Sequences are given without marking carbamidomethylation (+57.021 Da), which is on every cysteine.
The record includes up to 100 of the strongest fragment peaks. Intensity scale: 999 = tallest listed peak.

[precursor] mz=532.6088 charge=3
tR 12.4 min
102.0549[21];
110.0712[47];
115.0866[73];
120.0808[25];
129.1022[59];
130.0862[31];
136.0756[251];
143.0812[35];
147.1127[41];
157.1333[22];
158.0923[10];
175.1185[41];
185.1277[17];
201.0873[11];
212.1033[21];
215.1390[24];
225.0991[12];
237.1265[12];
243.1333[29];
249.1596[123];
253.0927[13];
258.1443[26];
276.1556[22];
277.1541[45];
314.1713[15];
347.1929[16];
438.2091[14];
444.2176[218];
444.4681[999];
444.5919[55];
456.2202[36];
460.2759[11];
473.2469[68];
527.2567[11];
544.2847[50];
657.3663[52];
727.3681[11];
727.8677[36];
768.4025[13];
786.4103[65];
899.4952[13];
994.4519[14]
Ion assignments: 147.1127: y1 +K, 276.1556: y2 +E, 347.1929: y3 +A, 460.2759: y4 +L, 727.3681: y14²⁺, 143.0812: b2 +AA, 129.1022: y1-H2O, 130.0862: y1-NH3, 258.1443: y2-H2O, 115.0866: a2, 102.0549: immonium E, 110.0712: immonium H
Call: AAGGVDHSQLAELAEK (prob. 90%)
Calculated monoisotopic mass: 1594.7951 Da
Precursor error: +5.9 ppm
Bond coverage: 5 of 15
Cleavage: one end was not made by the enzyme
Residues the ladder does not order: G3-E12

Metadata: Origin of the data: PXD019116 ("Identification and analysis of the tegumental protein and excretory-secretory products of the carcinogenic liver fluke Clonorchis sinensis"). The study's record names Rattus norvegicus and Clonorchis sinensis. Conditions of this sample: time: adult stage. Proteolysis: trypsin. Source instrument: LTQ Orbitrap Elite.